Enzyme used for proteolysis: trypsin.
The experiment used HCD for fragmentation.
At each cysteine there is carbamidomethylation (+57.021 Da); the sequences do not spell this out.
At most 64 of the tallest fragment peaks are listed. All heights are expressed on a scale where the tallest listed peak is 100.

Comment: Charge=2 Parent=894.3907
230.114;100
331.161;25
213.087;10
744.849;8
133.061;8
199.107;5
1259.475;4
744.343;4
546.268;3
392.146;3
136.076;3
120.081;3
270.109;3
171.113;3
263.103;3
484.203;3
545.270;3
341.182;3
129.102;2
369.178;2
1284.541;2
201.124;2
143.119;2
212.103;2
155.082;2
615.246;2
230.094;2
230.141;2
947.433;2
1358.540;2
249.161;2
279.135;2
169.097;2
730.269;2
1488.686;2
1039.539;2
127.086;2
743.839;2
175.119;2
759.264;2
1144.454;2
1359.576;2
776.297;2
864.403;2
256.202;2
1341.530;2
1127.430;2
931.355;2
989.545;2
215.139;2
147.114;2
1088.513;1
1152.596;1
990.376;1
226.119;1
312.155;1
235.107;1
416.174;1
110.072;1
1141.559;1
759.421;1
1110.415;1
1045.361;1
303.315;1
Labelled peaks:
a(2) 127.086
y(1) 133.061
b(2) 155.082
int. TP-CO 171.113
int. TP 199.107
int. VT 201.124
y(2)-H2O 212.103
y(2)-NH3 213.087
y(2) 230.114
b(3) 270.109
int. PDV 312.155
y(3) 331.161
a(4) 341.182
b(4) 369.178
b(5) 484.203
b(6) 615.246
b(7) 730.269
b(9) 931.355
b(11)-NH3 1127.430
b(11) 1144.454
b(12) 1259.475
b(13)-NH3 1341.530
b(13) 1358.540
Candidates:
1. GPDVDMDNSNVDVVTPN	0.99
Chemical formula: C72H114N20O31S; Error: -0.6 ppm; Matched intensity: 68%; Backbone bonds with an ion: 13 of 16; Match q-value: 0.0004; Specificity: one end was not made by the enzyme; Stretches of unproven order: G1-P2, N8-S9, N10-V11